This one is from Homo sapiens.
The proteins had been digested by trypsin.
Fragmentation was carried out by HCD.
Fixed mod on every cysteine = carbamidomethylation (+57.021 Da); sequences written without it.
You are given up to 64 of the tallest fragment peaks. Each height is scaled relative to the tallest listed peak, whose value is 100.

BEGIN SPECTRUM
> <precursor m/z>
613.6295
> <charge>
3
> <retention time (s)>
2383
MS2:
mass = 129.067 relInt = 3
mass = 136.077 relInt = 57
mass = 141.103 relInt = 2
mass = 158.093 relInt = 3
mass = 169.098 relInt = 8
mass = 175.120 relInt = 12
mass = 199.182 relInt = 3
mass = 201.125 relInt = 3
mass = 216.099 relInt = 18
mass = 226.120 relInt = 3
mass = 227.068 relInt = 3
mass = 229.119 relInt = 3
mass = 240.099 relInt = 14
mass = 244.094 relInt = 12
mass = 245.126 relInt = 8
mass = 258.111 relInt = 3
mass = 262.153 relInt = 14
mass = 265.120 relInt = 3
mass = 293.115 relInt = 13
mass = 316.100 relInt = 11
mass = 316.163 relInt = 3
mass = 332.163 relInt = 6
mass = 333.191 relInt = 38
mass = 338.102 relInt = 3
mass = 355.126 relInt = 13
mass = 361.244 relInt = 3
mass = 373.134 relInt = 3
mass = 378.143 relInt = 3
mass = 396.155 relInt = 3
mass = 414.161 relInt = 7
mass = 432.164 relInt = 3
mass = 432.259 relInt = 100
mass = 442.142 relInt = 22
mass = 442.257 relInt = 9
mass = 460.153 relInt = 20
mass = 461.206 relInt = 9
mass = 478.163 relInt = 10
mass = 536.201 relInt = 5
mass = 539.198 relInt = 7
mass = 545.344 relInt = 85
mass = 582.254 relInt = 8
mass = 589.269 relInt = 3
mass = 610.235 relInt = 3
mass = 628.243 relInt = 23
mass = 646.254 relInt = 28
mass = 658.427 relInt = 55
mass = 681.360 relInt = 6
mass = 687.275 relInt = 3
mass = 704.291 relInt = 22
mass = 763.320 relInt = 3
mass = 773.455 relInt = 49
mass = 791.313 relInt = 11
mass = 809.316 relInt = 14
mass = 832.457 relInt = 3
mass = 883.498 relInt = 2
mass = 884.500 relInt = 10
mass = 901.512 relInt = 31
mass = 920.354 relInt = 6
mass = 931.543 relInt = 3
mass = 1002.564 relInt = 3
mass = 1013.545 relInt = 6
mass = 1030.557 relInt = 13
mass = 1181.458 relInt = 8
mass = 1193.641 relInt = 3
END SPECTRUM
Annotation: 136.077 [Imm-Y] | 141.103 [int. PA-CO] | 158.093 [y_1-NH3+] | 169.098 [int. PA] | 175.120 [y_1+] | 201.125 [int. DL-CO] | 216.099 [int. QD-CO] | 229.119 [int. DL] | 240.099 [int. EQ-H2O] | 244.094 [int. QD] | 245.126 [y_2-NH3+] | 258.111 [int. EQ] | 262.153 [y_2+] | 265.120 [int. YE-CO] | 293.115 [int. YE] | 316.100 [b_3-H2O+] | 316.163 [y_3-NH3+] | 332.163 [int. PAY] | 333.191 [y_3+] | 414.161 [b_5-CH4SO+] | 432.259 [y_4+] | 442.257 [y_8-H2O++] | 460.153 [b_5-H2O+] | 461.206 [int. PAYE] | 478.163 [b_5+] | 536.201 [int. YEQD] | 545.344 [y_5+] | 582.254 [b_7-CH4SO+] | 589.269 [int. PAYEQ] | 628.243 [b_7-H2O+] | 646.254 [b_7+] | 658.427 [y_6+] | 681.360 [y_12++] | 704.291 [int. PAYEQD] | 773.455 [y_7+] | 791.313 [b_8-H2O+] | 809.316 [b_8+] | 883.498 [y_8-H2O+] | 901.512 [y_8+] | 920.354 [b_9-H2O+] | 1030.557 [y_9+] | 1181.458 [b_11+]
Candidates: {"EGM[Oxidation]GSPAYEQDLIVASR": 0.99}
PTMs: oxidation on M3 | Molecular formula: C77H123N21O29S | Monoisotopic mass: 1837.8516 Da | From protein: Centriolar and ciliogenesis-associated protein HYLS1 (HYLS1, Q96M11) | Observed mass: 1837.867 Da | Stretches of unproven order: E1-S5, P6-A7